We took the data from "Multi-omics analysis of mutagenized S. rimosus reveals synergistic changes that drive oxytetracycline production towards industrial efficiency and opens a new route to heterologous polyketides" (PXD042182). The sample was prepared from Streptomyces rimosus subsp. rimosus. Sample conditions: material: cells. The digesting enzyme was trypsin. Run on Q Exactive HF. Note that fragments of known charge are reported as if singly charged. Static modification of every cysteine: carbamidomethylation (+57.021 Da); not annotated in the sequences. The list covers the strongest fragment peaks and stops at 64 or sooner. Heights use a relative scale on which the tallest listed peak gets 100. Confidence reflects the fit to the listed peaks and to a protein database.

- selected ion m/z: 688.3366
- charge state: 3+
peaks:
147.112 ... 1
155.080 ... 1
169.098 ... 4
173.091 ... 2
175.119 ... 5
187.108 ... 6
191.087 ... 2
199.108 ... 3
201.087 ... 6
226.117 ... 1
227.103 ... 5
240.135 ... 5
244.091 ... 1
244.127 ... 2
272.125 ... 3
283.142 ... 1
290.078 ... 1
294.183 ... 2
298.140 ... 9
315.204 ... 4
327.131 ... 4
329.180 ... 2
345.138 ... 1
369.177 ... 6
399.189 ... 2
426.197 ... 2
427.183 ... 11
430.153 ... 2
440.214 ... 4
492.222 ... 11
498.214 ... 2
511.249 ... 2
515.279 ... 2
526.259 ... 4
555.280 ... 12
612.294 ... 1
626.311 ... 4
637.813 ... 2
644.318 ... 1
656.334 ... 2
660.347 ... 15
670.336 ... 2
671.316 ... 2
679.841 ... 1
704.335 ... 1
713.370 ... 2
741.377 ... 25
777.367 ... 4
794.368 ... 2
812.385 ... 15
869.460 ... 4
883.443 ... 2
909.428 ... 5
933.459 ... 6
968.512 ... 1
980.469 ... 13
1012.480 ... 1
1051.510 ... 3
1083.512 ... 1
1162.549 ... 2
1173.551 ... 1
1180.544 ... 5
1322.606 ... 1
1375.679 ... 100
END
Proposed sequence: AEDKPAEAPAAEAAPEAEKPA
Match confidence: near certain
Competing matches: none in contention
Calculated monoisotopic mass: 2061.9855 Da
Precursor error: +1.2 ppm
Explained intensity: 43%
Bond coverage: 12 of 20
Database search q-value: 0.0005
Taxon: Streptomyces rimosus
Order not shown by the fragments: A1-E2, D3-A6, E7-A8, A17-E18, P20-A21
Ions assigned: 169.098 is y2-H2O, 173.091 is a2, 187.108 is y2, 201.087 is b2, 240.135 is int. APA, 272.125 is int. AEA, 298.140 is b6-NH3^2, 315.204 is y3, 329.180 is int. AEK, 369.177 is int. PAEA, 426.197 is b4-H2O, 427.183 is b4-NH3, 440.214 is int. PAAEA, 511.249 is int. PAAEAA, 515.279 is y5, 526.259 is b11^2, 612.294 is b6, 626.311 is y13^2, 644.318 is y6, 741.377 is y7, 794.368 is b8-H2O, 812.385 is b8, 883.443 is y9, 909.428 is b9, 980.469 is b10, 1012.480 is y10, 1051.510 is b11, 1083.512 is y11, 1162.549 is b12-H2O, 1180.544 is b12, 1322.606 is b14